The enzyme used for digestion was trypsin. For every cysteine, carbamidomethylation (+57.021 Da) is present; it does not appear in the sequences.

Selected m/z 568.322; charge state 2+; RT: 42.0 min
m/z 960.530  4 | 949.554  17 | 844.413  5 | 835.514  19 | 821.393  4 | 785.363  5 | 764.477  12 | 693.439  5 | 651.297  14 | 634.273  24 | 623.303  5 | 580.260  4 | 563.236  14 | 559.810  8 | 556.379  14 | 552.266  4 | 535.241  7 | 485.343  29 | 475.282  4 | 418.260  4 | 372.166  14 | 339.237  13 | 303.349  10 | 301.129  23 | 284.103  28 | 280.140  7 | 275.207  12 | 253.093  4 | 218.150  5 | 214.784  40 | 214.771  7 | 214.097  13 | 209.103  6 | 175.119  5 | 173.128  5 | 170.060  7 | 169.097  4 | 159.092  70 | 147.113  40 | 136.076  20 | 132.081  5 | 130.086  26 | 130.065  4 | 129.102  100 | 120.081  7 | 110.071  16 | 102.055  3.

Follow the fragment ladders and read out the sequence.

At charge 2+, a precursor m/z of 568.322 gives a neutral mass of 1134.629 Da.

y ions read from the C-terminal end; the starting point is water plus a proton (19.018):
y1 147.113: +128.095 = K
y2 275.207: +128.094 = K
y4 485.343: +210.136 = possibly L/I + P
y5 556.379: +71.036 = A
y6 693.439: +137.060 = H
y7 764.477: +71.038 = A
y8 835.514: +71.037 = A
y9 949.554: +114.040 = N
Between the last y ion and the whole peptide (MH+): 186.08 = W

Starting from a proton (1.007), the b series reads from the N-terminus:
b2 301.129: +300.122 = possibly H + Y, or N + W
b3 372.166: +71.037 = A
b5 580.260: +208.094 = possibly A + H
b6 651.297: +71.037 = A

What the steps support is WNAAHA<210.136>KK; they leave the rest open.

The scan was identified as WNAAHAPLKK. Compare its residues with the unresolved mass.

The gap of 210.136 is PL, calculated 210.137.
Total: 1134.630 Da calculated, 1134.629 Da from the precursor.

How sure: very strong, 99%
Peak annotations: imm. H 110.07 | y(1)-18 129.10 | y(1)-17 130.09 | y(1) 147.11 | imm. W 159.09 | int AP 169.10 | int AH 209.10 | y(2) 275.21 | int AAH 280.14 | b(2)-17 284.10 | b(2) 301.13 | int PLK 339.24 | b(3) 372.17 | y(8)(2+) 418.26 | y(9)(2+) 475.28 | y(4) 485.34 | a(5) 552.27 | y(5) 556.38 | prec-17(2+) 559.81 | b(5)-17 563.24 | b(5) 580.26 | a(6) 623.30 | b(6)-17 634.27 | b(6) 651.30 | y(6) 693.44 | y(7) 764.48 | y(8) 835.51 | b(8)-17 844.41 | y(9) 949.55